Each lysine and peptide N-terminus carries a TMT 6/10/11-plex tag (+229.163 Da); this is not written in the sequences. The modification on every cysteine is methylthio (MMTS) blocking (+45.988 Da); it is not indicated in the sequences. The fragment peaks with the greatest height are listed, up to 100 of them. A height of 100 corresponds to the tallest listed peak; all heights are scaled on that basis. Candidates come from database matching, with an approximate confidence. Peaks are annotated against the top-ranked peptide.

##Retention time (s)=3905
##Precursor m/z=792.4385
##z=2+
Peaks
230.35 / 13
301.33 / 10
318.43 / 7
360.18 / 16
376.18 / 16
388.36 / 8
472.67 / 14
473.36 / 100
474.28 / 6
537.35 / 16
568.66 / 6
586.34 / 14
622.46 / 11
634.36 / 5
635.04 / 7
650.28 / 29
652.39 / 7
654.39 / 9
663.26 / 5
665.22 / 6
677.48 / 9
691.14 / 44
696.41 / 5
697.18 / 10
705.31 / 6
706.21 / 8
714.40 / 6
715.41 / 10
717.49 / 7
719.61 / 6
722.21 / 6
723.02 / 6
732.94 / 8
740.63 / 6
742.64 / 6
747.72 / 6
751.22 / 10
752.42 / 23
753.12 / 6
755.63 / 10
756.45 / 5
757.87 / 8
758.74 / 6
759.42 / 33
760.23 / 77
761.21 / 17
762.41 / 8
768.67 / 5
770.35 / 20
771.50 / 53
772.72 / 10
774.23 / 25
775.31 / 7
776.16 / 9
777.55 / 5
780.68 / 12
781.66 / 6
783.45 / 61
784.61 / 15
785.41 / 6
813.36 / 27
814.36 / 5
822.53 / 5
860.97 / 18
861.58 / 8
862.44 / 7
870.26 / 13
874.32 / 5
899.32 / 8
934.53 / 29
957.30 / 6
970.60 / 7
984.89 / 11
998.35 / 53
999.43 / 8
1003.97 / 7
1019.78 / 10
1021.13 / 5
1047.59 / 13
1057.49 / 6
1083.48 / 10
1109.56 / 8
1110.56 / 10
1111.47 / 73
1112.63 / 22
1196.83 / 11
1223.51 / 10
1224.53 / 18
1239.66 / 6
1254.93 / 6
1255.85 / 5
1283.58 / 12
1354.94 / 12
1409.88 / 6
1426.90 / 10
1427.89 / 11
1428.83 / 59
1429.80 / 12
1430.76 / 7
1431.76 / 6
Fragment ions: y1 376.18; y2 473.36; y3 586.34; y4 714.40; y5 771.50; y6 934.53; y7 1047.59; y9 1283.58; b3 537.35; b4 650.28; b5 813.36; b6 870.26; b7 998.35; b8 1111.47; y4-H2O 696.41; a2 360.18; a8 1083.48; p-H2O++ 783.45; y2 isotope 474.28; b5 isotope 814.36; b7 isotope 999.43; b8 isotope 1112.63
Plausible peptides:
1. ASCLYGQLPK | 0.99
Error: +0.5 ppm
From protein: Glutathione S-transferase P (GSTP1, P09211)
Residues: 46-55
Residues whose order the peaks leave open: S2-C3

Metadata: The material is from Homo sapiens. Recorded for this sample: material: decellularised tumour scaffold; clinical group: myxoid liposarcoma. Digested with trypsin. Instrument and fragmentation method: Orbitrap Fusion, CID. Fragment tolerance: 0.5 m/z.